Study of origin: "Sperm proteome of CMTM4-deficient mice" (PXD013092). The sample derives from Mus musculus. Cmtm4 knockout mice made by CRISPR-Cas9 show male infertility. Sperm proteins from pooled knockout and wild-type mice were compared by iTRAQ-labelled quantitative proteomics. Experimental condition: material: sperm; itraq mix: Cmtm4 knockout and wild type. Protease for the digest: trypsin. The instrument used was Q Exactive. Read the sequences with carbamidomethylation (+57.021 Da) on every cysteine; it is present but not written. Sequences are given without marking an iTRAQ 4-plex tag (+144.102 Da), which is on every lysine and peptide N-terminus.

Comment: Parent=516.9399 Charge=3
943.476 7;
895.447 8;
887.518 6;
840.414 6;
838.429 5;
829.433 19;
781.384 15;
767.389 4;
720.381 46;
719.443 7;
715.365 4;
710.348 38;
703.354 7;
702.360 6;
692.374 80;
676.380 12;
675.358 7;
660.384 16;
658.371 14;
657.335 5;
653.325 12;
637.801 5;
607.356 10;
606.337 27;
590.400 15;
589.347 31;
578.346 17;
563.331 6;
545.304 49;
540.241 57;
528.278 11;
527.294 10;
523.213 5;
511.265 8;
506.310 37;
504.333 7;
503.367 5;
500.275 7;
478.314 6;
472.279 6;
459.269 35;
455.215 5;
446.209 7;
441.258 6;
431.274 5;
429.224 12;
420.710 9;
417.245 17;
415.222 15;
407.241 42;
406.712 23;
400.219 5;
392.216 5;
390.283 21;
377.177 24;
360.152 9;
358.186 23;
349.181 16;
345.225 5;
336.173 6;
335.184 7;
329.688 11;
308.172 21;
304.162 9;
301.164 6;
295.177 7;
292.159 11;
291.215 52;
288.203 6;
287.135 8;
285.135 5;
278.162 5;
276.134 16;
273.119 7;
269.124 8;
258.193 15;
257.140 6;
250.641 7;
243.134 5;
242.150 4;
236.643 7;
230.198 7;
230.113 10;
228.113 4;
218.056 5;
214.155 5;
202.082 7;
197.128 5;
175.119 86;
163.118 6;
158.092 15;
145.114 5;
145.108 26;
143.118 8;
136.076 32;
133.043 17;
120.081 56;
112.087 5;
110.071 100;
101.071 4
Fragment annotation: y1 (175.119), y2 (304.162), y3 (417.245), y4 (545.304), y5 (692.374), y6 (829.433), y6²⁺ (415.222), y7 (943.476), b1 (258.193), b2 (345.225), b3 (459.269), b4 (606.337), b5 (720.381), b6²⁺ (429.224), y1-NH3 (158.092), y2-NH3 (287.135), y3-NH3 (400.219), y4-H2O (527.294), y4-NH3 (528.278), y10-NH3²⁺ (637.801), b3-H2O (441.258), b5-NH3 (703.354), b6-NH3 (840.414), b6-NH3²⁺ (420.710), a1 (230.198), a3 (431.274), a4 (578.346), precursor-NH3³⁺ (511.265), internal-SN (202.082), internal-QI-CO (214.155), internal-QI (242.150), internal-IE (243.134), internal-HF-CO (257.140), internal-FQ (276.134), internal-HF (285.135), immonium Q (101.071), immonium H (110.071), immonium R-NH3 (112.087), immonium F (120.081), tag ion (145.108)
Potential peptides:
  ISNFNHFQIER [0.99]
Theoretical neutral mass: 1547.7967 Da; Bonds covered: 10 of 10; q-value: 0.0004; Protein: Aldo-keto reductase family 1 member B7 (Akr1b7, P21300); Observed mass: 1547.798 Da